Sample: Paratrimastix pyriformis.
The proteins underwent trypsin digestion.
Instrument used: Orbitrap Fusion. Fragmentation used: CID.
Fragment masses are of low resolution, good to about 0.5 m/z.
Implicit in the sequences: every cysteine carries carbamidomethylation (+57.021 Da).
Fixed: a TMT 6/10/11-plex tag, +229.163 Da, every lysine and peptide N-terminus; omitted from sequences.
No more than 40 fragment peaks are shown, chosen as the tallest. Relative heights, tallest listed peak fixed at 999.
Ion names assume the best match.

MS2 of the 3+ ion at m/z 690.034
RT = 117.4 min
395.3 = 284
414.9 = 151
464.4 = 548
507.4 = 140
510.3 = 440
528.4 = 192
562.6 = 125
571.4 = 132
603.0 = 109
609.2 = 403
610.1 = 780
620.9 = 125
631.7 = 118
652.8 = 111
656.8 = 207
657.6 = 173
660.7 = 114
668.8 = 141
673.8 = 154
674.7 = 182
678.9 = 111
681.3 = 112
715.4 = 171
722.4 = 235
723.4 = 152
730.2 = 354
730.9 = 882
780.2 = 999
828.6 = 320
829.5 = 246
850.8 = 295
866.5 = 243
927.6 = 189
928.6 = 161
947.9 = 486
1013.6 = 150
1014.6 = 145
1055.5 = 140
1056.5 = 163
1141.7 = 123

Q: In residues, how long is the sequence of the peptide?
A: It has 15 residues.

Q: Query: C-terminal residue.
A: Residue: arginine (R).

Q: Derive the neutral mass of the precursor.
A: Take the m/z, subtract 1.00728, multiply what remains by 3, and you get 2067.080 Da.

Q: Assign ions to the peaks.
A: 395.3 (y3) | 510.3 (y4) | 609.2 (y5) | 722.4 (y6) | 1013.6 (y8) | 507.4 (y8²⁺) | 1141.7 (y9) | 571.4 (y9²⁺) | 620.9 (y10²⁺) | 715.4 (b4) | 828.6 (b5) | 927.6 (b6) | 464.4 (b6²⁺) | 1055.5 (b7) | 528.4 (b7²⁺) | 610.1 (b8²⁺) | 673.8 (b9²⁺) | 730.2 (b10²⁺) | 780.2 (b11²⁺) | 947.9 (b14²⁺)

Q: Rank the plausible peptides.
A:
1. VQEELVQYQLVDGYR | 0.99

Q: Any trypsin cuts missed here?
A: Zero.

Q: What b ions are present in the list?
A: b4, b5, b6, b7, b8, b9, b10, b11 and b14.